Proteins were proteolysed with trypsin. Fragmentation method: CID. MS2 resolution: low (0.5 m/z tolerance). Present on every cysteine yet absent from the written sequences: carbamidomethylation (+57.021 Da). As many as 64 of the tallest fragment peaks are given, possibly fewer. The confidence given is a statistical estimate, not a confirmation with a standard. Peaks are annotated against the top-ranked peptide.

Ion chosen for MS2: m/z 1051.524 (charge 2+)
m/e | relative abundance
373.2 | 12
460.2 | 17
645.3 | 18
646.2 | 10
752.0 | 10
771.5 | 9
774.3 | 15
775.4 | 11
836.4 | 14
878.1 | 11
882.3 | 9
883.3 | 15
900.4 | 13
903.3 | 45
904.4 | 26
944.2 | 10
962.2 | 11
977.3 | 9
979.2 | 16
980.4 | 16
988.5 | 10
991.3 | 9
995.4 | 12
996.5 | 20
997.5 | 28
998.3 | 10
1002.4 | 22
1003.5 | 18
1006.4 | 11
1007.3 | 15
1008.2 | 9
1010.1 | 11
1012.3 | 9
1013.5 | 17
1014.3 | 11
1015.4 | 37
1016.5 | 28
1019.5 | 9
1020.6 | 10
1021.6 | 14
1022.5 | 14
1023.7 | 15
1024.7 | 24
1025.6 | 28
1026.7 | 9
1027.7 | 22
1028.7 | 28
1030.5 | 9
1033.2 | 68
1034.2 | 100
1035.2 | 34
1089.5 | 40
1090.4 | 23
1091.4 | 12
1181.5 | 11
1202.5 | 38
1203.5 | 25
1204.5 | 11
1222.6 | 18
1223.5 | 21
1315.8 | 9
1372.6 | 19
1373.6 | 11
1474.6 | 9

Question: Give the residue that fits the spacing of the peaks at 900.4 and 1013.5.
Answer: The peaks are 113.1 apart, matching leucine or isoleucine (L/I) with residue mass 113.1.

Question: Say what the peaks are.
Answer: y3 373.2, y4 460.2, y7 645.3, y7+i 646.2, y8 774.3, b9-H2O 882.3, b9-NH3 883.3, b9 900.4, y9 903.3, y9+i 904.4, b10-H2O 995.4, b10-NH3 996.5, y10 1002.4, y10+i 1003.5, b10 1013.5, b10+i 1014.3, y11 1089.5, y11+i 1090.4, b12-H2O 1181.5, y12 1202.5, y12+i 1203.5, y14 1372.6, y14+i 1373.6

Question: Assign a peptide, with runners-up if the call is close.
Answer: {"TDINANTGILSVEEGGASPTR": 0.99}

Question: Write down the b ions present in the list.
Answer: b9 and b10.